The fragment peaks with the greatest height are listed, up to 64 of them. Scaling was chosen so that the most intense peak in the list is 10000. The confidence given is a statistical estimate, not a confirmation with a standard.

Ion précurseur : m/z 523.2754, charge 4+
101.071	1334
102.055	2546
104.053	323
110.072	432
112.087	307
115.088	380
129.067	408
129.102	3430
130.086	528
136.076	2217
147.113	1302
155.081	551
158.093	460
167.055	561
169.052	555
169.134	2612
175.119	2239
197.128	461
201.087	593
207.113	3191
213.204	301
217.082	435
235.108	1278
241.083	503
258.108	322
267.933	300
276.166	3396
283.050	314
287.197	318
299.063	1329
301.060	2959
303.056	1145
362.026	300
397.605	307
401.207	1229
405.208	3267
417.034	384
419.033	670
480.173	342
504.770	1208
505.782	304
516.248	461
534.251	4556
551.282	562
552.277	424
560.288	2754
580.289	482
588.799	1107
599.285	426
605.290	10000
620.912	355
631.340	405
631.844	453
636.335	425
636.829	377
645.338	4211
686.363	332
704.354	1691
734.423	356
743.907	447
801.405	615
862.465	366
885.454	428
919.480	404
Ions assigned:
175.12: y1
276.17: y2
405.21: y3
534.25: y4
605.29: y5
704.35: y6
801.41: y7
401.21: y7^2
235.11: b2
862.47: b7
560.29: b9^2
645.34: b11^2
158.09: y1-NH3
516.25: y4-H2O
919.48: y16-H2O^2
551.28: b9-H2O^2
636.34: b11-H2O^2
636.83: b11-NH3^2
207.11: a2
155.08: internal GP
169.13: internal PV-CO
197.13: internal PV
201.09: internal AE
258.11: internal EQ
101.07: imm Q
102.06: imm E
112.09: imm R-NH3
136.08: imm Y
Putative IDs:
* AYKKELEEQLGPVAEETR (secure)
Mods: none; Molecular formula: C91H148N24O32; Matched intensity: 68%; Bond coverage: 10 of 17; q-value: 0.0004; Neutral mass: 2089.072 Da; Order taken from the database: A1-Y2, K3-E7, E8-Q9, L10-G11

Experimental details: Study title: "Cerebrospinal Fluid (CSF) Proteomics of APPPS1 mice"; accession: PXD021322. The sample analysed here came from Mus musculus. Sample details: material: cerebrospinal fluid; time: adult. The protein sample was treated with trypsin for digestion. Instrument and fragmentation method: Q Exactive, HCD.